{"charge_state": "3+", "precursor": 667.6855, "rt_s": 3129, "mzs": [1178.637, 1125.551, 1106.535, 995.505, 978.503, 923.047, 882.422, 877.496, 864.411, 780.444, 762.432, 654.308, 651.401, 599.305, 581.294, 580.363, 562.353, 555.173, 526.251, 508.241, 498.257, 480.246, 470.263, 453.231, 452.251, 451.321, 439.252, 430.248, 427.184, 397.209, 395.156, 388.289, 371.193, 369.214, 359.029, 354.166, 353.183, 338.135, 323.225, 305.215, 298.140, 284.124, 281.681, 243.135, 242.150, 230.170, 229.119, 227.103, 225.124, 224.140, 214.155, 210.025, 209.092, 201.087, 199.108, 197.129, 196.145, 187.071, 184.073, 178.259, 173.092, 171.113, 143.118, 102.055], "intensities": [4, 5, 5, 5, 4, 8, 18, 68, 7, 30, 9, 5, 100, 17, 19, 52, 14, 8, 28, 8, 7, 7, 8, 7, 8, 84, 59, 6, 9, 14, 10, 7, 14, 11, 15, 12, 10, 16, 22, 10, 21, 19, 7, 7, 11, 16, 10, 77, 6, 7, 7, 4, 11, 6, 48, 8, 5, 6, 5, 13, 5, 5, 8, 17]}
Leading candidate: QLEVEPEGLEPEAEK(+304.21) - 99%
PTMs: a TMTpro tag on K15 | Precursor mass error: +3.6 ppm | Explained intensity: 83% | Protein match: Lon protease homolog, mitochondrial (Lonp1, Q8CGK3) | Order not shown by the fragments: Q1-L2, P6-G8
Assignments:
651.401 → y3
451.321 → y1
227.103 → int(EP)
877.496 → y5
439.252 → y5^2
580.363 → y2
199.108 → int(EP-28)
780.444 → y4
526.251 → int(PEGLE)
298.140 → int(PEA)
581.294 → b5-18
284.124 → int(PEG)
882.422 → b8
102.055 → imm E
599.305 → b5
371.193 → b3
397.209 → int(PEGL)
562.353 → y2-18
354.166 → b3-17
242.150 → b2
209.092 → int(EP-18)
353.183 → b3-18
305.215 → cleaved tag
229.119 → int(EV)
762.432 → y4-18
427.184 → int(EPEA)
470.263 → b4
143.118 → int(GL-28)
452.251 → b4-18
214.155 → a2
453.231 → b4-17
864.411 → b8-18
224.140 → b2-18
243.135 → int(LE)
281.681 → y2-18^2
201.087 → int(EA)
225.124 → b2-17
430.248 → y5-18^2
187.071 → int(EG)
1106.535 → b10-18
995.505 → b9
171.113 → int(GL)
173.092 → int(EA-28)

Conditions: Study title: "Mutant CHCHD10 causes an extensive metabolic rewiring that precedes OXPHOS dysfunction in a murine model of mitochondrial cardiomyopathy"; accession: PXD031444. Species sampled: Mus musculus. The sample: material: heart. Enzyme: trypsin. Spectra from Orbitrap Fusion Lumos, fragmentation method HCD.